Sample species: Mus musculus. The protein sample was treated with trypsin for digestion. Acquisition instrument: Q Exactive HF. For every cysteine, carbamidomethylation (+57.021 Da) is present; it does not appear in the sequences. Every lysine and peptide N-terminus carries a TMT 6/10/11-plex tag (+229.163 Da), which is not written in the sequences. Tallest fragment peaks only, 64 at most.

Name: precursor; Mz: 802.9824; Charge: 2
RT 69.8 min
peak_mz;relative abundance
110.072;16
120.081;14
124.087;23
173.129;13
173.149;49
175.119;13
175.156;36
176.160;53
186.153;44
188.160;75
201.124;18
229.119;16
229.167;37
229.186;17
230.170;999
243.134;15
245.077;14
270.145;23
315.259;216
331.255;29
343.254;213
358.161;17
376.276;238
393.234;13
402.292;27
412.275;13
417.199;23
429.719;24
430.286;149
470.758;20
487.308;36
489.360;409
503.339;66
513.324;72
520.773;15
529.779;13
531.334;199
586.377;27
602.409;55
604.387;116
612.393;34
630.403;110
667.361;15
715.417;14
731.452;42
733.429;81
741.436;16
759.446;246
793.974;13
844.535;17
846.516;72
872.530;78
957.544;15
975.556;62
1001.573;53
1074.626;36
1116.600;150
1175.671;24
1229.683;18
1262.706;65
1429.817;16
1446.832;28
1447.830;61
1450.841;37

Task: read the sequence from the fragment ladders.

Neutral precursor mass: 1603.950 Da, from m/z 802.9824 at charge 2+.

Start at 19.018 (water plus a proton) and follow the y series from the C-terminus:
y1 376.276: +357.258 = K(+229.16)
y2 489.360: +113.084 = L/I
y3 604.387: +115.027 = D
y4 733.429: +129.042 = E
y5 846.516: +113.087 = L/I
y6 975.556: +129.040 = E
y7 1074.626: +99.070 = V
y8 1175.671: +101.045 = T
y9 1262.706: +87.035 = S
The last y ion falls 342.25 short of MH+, which corresponds to L/I with the terminal +229.16

Reading the b ions from the N-terminus, with a proton (1.007) as the start:
b1 343.254: +342.247 = L/I with the terminal +229.16
b2 430.286: +87.032 = S
b3 531.334: +101.048 = T
b4 630.403: +99.069 = V
b5 759.446: +129.043 = E
b6 872.530: +113.084 = L/I
b7 1001.573: +129.043 = E
b8 1116.600: +115.027 = D
b9 1229.683: +113.083 = L/I
Subtract the last b ion from the whole peptide (MH+, less water): 357.26 = K(+229.16)

Matched to ISTVELEDLK, 1603.944 Da calc. Caveat: nothing in these steps tells L from I.

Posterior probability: 99%
Peak annotations: 173.129 int. TV-CO, 201.124 int. TV, 229.119 int. VE, 230.170 intact tag, 243.134 int. EL, 245.077 int. ED, 315.259 a1, 343.254 b1, 358.161 int. LED, 376.276 y1, 402.292 a2, 412.275 b2-H2O, 417.199 int. STVE, 430.286 b2, 489.360 y2, 503.339 a3, 513.324 b3-H2O, 531.334 b3, 586.377 y3-H2O, 602.409 a4, 604.387 y3, 612.393 b4-H2O, 630.403 b4, 715.417 y4-H2O, 731.452 a5, 733.429 y4, 741.436 b5-H2O, 759.446 b5, 793.974 precursor-H2O 2+, 844.535 a6, 846.516 y5, 872.530 b6, 957.544 y6-H2O, 975.556 y6, 1001.573 b7, 1074.626 y7, 1116.600 b8, 1175.671 y8, 1229.683 b9, 1262.706 y9